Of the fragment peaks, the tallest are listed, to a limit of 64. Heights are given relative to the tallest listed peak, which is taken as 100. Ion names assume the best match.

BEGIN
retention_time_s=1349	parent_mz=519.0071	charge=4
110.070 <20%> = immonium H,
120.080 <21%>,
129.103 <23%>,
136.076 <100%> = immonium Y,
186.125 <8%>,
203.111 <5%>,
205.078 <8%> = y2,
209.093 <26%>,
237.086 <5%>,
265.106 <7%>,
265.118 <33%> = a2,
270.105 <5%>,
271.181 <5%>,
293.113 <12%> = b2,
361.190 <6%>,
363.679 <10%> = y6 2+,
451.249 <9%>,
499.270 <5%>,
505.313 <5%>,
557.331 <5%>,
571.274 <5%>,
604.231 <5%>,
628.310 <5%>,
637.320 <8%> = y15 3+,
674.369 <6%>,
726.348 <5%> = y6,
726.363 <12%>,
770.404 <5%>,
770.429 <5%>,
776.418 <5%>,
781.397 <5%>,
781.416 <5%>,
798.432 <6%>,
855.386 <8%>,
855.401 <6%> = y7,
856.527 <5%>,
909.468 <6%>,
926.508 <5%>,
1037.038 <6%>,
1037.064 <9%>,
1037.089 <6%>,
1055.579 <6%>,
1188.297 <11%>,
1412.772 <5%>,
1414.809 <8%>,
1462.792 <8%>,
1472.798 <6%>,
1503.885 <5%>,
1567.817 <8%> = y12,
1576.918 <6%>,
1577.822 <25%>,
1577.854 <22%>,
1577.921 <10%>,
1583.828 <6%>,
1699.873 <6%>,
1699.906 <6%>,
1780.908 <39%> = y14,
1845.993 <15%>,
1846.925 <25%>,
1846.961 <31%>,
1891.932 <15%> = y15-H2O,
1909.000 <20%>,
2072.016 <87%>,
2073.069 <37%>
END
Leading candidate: YENVERWLKELRDHAD (very likely)
Modifications: none | Matched intensity: 31% | Backbone bonds with an ion: 6 of 15 | Neutral mass: 2071.999 Da | Stretches of unproven order: N3-V4, E5-K9, L11-H14, A15-D16

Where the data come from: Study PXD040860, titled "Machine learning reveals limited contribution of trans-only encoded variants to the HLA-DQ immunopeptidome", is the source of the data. Species sampled: Homo sapiens. Experimental condition: run type: fraction series; strain: IHW09060; material: HLA-homozygous B lymphoblastoid cells; medium: RPMI with 15% fetal bovine serum and sodium pyruvate; extract: HLA-DQ-bound peptides (SPVL3 antibody affinity eluate); fraction: RP-HPLC fraction 24. Note that the peptides were measured with no protease digestion. Note that the instrument was TripleTOF 5600.